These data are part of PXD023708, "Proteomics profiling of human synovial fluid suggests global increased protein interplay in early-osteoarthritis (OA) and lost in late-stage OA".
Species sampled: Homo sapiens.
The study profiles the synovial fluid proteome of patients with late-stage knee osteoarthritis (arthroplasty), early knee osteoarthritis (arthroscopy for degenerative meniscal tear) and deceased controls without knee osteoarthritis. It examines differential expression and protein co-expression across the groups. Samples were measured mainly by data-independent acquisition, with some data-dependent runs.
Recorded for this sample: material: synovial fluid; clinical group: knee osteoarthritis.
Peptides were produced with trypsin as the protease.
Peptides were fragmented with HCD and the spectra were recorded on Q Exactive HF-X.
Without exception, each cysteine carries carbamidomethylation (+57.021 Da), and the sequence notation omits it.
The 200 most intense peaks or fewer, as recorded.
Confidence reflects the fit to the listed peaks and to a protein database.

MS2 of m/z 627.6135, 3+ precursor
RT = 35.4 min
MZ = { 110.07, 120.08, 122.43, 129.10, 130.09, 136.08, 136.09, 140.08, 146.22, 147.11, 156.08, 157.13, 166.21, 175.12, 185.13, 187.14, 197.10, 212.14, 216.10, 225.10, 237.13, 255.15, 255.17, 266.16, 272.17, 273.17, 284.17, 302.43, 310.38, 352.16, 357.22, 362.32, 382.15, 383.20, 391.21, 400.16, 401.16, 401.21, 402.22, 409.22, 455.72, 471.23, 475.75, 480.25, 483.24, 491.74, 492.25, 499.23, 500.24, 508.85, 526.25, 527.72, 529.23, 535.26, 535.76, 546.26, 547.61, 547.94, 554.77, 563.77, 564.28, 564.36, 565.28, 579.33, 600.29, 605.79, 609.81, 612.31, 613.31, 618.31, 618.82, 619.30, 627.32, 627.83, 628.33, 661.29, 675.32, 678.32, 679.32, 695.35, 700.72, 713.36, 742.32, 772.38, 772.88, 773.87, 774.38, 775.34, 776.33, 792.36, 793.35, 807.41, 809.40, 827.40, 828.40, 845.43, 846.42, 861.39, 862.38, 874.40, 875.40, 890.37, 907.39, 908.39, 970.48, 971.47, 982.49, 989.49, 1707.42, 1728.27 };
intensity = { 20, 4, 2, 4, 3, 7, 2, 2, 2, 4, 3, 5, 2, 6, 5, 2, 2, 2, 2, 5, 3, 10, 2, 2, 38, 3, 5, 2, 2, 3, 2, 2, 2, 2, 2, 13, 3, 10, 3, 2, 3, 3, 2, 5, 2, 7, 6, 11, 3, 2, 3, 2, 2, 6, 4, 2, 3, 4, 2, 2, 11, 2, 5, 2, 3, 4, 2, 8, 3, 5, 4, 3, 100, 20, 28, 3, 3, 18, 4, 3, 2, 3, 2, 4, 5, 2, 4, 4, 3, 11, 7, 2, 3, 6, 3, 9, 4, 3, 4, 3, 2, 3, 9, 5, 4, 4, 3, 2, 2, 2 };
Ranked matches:
#1 FDHVITNM(+15.99)NN(+0.98)NYEPR	0.50
#2 FDHVITNM(+15.99)N(+0.98)NNYEPR	0.40
Positional isomers that this scan does not fully resolve.
Taxon: Homo sapiens
Neutral mass: 1879.819 Da
What each peak is (first sequence):
ion	m/z
y1	175.12
y2	272.17
y3	401.21
y4	564.28
y5	678.32
y6	793.35
y7	907.39
y8^2	527.72
b3	400.16
b4	499.23
b5	612.31
b6	713.36
b7	827.40
y2-NH3	255.15
y3-H2O	383.20
y4-H2O	546.26
y5-NH3	661.29
y6-H2O	775.34
y7-NH3	890.37
b3-H2O	382.15
b6-H2O	695.35
b7-H2O	809.40
a4	471.23
TN internal	216.10
HV internal	237.13
immonium H	110.07
immonium F	120.08
immonium Y	136.08
y2 iso1	273.17
b3 iso1	401.16
y3 iso1	402.22
b4 iso1	500.24
y4 iso1	565.28
b7 iso1	828.40
y7 iso1	908.39